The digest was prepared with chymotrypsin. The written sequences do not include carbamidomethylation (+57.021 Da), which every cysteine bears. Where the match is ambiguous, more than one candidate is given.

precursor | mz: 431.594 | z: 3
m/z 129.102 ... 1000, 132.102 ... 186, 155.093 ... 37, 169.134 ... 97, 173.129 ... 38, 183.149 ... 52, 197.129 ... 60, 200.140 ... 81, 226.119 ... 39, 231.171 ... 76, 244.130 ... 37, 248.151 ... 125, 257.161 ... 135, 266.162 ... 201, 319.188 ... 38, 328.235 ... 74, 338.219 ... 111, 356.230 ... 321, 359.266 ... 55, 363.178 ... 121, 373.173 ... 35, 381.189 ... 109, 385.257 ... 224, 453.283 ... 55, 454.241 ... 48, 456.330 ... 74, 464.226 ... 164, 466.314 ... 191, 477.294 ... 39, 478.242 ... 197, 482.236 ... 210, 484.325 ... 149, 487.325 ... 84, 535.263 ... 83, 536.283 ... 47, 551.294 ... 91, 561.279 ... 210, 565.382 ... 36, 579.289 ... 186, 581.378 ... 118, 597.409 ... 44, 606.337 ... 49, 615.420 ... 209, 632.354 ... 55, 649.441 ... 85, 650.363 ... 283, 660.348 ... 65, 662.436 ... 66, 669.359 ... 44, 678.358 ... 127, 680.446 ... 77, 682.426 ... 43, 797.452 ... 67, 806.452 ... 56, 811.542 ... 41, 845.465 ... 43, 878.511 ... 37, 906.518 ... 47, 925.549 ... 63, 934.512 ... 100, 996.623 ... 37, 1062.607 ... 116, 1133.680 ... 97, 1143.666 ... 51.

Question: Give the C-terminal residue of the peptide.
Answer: Leucine or isoleucine [L/I].

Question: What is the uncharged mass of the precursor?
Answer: Taking the proton mass 1.00728 off the m/z and then multiplying by 3 gives 1291.760 Da.

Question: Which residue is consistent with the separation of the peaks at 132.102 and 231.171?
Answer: The gap equals 99.069 and corresponds to valine (V), which has a residue mass of 99.068.

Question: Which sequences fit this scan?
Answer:
1. HKDTPVKGAKVL, secure

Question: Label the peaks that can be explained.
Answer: 132.102 is y(1)+; 231.171 is y(2)+; 359.266 is y(3)+; 487.325 is y(5)+; 615.420 is y(6)+; 811.542 is y(8)+; 266.162 is b(2)+; 381.189 is b(3)+; 482.236 is b(4)+; 579.289 is b(5)+; 678.358 is b(6)+; 806.452 is b(7)+; 934.512 is b(9)+; 1062.607 is b(10)+; 248.151 is b(2)-H2O+; 363.178 is b(3)-H2O+; 464.226 is b(4)-H2O+; 561.279 is b(5)-H2O+; 660.348 is b(6)-H2O+; 845.465 is b(8)-H2O+; 1143.666 is b(11)-H2O+; 454.241 is a(4)+; 551.294 is a(5)+; 650.363 is a(6)+; 906.518 is a(9)+; 257.161 is int KGA; 356.230 is int VKGA; 385.257 is int KGAK; 453.283 is int PVKGA; 581.378 is int PVKGAK

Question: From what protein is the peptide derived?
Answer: Dolichyl-diphosphooligosaccharide--protein glycosyltransferase 48 kDa subunit (ostb-1, P45971), residues 427 to 438.